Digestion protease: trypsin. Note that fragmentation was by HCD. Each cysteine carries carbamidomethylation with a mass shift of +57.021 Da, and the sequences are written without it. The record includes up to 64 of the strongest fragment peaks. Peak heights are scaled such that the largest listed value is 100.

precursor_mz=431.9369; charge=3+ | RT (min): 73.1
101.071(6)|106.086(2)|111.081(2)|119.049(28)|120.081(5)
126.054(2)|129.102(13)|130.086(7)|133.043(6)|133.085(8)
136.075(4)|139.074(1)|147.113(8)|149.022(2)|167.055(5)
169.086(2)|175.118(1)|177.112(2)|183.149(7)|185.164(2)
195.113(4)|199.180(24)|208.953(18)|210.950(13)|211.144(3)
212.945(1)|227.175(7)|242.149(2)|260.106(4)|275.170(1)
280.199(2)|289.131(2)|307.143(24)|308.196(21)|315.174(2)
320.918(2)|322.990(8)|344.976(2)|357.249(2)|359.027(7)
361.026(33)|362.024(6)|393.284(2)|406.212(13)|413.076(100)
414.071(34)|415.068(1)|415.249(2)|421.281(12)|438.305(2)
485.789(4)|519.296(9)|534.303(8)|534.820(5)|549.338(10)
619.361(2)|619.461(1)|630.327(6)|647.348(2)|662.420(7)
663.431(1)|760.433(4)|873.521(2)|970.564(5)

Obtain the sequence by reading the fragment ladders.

Taking the precursor at m/z 431.9369 with its charge of 3+, we get a neutral mass of 1292.789 Da.

In the y series, reading runs from the C-terminus and begins at water plus a proton (19.018):
y1 147.113: +128.095 = K
y2 307.143: +160.030 = C(+57.02)
y3 406.212: +99.069 = V
y4 519.296: +113.084 = L/I
y5 647.348: +128.052 = Q
y6 760.433: +113.085 = L/I
y7 873.521: +113.088 = L/I
y8 970.564: +97.043 = P
Difference between MH+ and the last y ion: 323.23 = unidentified residues

b series, N-terminal end first, starting from the mass of a proton (1.007):
b2 227.175: +226.168 = a mass that would fit L/I + L/I
b4 421.281: +194.106 = a mass that would fit P + P

Given the precursor mass, the b ion at 227.175 and the y ion at 970.564 break bonds that are 97.06 apart: P

These singly charged ions give only part of the sequence: <226.168>PPLLQLVCK. Read L as L or I.

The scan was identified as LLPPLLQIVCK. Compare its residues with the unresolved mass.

The gap of 226.168 is LL, calculated 226.168.
The whole peptide comes to 1292.789 Da, against 1292.789 measured.

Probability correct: 99%
Peaks accounted for:
Imm-Q: 101.071
y1-H2O+: 129.102
y1-NH3+: 130.086
Imm-C(cam): 133.043
y1+: 147.113
a2+: 199.180
b2+: 227.175
y2-H2O+: 289.131
y2+: 307.143
LPP internal: 308.196
a4+: 393.284
y3+: 406.212
b4+: 421.281
y8++: 485.789
y4+: 519.296
PPLLQ internal: 549.338
y5-NH3+: 630.327
y5+: 647.348
PPLLQI internal: 662.420
y6+: 760.433
y7+: 873.521
y8+: 970.564